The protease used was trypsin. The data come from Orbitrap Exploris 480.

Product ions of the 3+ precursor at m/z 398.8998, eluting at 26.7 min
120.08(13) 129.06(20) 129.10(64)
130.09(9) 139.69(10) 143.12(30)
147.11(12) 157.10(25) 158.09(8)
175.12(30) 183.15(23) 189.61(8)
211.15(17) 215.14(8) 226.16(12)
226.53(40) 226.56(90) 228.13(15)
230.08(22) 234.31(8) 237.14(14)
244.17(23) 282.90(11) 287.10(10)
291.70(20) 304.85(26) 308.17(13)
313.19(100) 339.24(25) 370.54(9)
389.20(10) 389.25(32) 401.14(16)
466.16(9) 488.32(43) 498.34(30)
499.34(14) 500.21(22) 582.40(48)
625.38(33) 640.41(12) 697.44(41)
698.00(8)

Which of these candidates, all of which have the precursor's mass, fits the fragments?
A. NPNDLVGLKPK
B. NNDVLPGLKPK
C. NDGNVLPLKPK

Answer: C

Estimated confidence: 0.99
Matched peaks: 129.10 -> y1-H2O; 582.40 -> y5; 244.17 -> y2; 500.21 -> b5; 230.08 -> b2; 291.70 -> y5²⁺; 401.14 -> b4; 147.11 -> y1; 226.16 -> y2-H2O; 287.10 -> b3; 130.09 -> y1-NH3